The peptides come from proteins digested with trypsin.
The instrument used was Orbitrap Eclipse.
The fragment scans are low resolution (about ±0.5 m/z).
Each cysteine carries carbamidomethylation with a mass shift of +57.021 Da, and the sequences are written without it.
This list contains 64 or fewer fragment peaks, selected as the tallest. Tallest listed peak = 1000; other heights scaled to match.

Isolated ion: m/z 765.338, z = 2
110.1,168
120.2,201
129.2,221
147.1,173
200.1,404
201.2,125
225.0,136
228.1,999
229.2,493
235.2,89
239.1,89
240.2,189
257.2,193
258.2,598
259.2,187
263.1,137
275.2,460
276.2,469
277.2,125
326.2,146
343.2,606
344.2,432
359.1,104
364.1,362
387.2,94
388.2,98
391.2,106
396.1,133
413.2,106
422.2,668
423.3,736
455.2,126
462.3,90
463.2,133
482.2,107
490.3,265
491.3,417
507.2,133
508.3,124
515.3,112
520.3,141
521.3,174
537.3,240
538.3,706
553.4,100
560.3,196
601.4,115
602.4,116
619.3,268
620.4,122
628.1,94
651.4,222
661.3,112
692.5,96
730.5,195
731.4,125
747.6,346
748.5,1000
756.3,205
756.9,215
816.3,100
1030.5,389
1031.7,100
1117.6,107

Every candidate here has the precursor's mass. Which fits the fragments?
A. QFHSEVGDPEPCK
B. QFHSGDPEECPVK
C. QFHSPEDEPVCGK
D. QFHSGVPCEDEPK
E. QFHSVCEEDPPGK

QFHSPEDEPVCGK, listed as C. Compare the matched b and y ions: 8 for A, 9 for B, 11 for C, 9 for D and 8 for E.

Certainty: 0.99
Peaks accounted for:
- y1 +K, 147.1
- y3 +CG, 364.1
- y4 +V, 463.2
- y5 +P, 560.3
- y9, 1030.5
- y10 +S, 1117.6
- y11^2 +H, 628.1
- b2 +QF, 276.2
- b3 +H, 413.2
- y1-18, 129.2
- b2-18, 258.2
- b3-17, 396.1
- b4-18, 482.2
- b12^2 or y12-18^2, 692.5
- prec-18^2, 756.3
- imm. H, 110.1
- imm. F, 120.2
- y9 isotope, 1031.7